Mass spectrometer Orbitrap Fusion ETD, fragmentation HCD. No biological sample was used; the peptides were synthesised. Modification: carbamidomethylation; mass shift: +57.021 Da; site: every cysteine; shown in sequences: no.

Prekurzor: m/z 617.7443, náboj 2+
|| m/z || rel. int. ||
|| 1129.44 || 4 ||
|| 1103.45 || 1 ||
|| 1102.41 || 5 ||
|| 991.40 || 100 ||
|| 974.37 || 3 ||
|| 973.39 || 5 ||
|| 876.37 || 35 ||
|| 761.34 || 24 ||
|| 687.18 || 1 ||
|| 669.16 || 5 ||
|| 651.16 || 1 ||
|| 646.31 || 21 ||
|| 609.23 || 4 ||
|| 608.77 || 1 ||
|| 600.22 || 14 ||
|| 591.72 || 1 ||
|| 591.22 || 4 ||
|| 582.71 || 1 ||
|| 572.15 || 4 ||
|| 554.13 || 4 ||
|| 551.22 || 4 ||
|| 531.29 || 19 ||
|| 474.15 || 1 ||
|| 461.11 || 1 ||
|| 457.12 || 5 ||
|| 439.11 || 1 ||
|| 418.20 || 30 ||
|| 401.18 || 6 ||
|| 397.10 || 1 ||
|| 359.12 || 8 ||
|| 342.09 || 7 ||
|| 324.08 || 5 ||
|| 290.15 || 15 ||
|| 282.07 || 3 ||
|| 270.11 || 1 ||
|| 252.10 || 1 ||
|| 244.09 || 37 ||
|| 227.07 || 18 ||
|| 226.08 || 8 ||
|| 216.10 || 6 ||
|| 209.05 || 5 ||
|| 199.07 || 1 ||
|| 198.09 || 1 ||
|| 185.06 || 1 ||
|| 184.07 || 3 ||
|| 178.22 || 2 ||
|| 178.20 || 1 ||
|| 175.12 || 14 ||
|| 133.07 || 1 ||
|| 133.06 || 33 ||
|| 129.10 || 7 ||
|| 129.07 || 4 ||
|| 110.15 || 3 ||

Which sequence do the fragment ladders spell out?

For precursor m/z 617.7443 and charge 2+: neutral mass 1233.474 Da.

The y series goes from the C-terminus, and its starting value is water plus a proton (19.018):
y1 175.12: +156.10 = R
y2 290.15: +115.03 = D
y3 418.20: +128.05 = Q
y4 531.29: +113.09 = L/I
y5 646.31: +115.02 = D
y6 761.34: +115.03 = D
y7 876.37: +115.03 = D
y8 991.40: +115.03 = D
From the last y ion up to MH+: 243.08 = a gap that may be D + Q, or E + N, or G + W (this step gives no order)

b series | from N-terminus | start H+ (1.007):
b2 244.09: +243.08 = a gap that may be D + Q, or E + N, or G + W (this step gives no order)
b3 359.12: +115.03 = D
b4 474.15: +115.03 = D

Putting the steps together: (243.08 Da)DDDDLQDR. This is not a full sequence. Each L may be isoleucine.

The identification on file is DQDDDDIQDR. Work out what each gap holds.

243.08: DQ, 243.086 by calculation
Total: 1233.475 Da calculated, 1233.474 Da from the precursor.

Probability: 0.99
Ion assignments:
175.12  y1
290.15  y2
418.20  y3
531.29  y4
646.31  y5
761.34  y6
876.37  y7
991.40  y8
244.09  b2
359.12  b3
474.15  b4
401.18  y3-NH3
973.39  y8-H2O
974.37  y8-NH3
551.22  y9-H2O++
226.08  b2-H2O
227.07  b2-NH3
342.09  b3-NH3
457.12  b4-NH3
572.15  b5-NH3
687.18  b6-NH3
216.10  a2
609.23  precursor-NH3++
461.11  internal-DDDD